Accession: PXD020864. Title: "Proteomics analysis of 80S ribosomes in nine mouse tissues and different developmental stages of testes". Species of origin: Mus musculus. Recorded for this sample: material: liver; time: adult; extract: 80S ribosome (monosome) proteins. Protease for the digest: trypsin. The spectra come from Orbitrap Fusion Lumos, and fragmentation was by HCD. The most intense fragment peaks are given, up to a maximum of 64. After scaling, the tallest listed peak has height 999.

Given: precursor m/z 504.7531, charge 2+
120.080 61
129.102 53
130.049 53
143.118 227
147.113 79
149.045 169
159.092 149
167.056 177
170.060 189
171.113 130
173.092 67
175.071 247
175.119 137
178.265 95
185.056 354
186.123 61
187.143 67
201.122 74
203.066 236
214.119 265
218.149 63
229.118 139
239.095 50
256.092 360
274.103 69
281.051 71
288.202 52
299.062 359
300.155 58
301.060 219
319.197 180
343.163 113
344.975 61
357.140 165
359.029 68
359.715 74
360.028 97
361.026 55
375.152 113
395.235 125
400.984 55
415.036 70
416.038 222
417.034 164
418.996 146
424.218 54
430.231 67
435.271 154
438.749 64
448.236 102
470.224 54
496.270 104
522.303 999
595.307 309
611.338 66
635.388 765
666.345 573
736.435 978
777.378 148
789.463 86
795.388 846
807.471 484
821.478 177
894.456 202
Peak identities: 147.11 y_1, 218.15 y_2, 319.20 y_3, 448.24 y_4, 595.31 y_5, 666.35 y_6, 795.39 y_7, 894.46 y_8, 214.12 b_2, 343.16 b_3, 129.10 y_1-H2O, 201.12 y_2-NH3, 430.23 y_4-H2O, 777.38 y_7-H2O, 186.12 a_2, 300.16 int VEA, 120.08 immonium F
Peptide: [+43.0058]-AVEAFETAK (0.85)
Modified residues: carbamylation on the N-terminus
Calculated mass: 1007.4924 Da
Precursor mass error: -0.7 ppm
Explained intensity: 27%
Bonds covered: 8 of 8
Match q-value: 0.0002
Precursor neutral mass: 1007.492 Da
Order taken from the database: none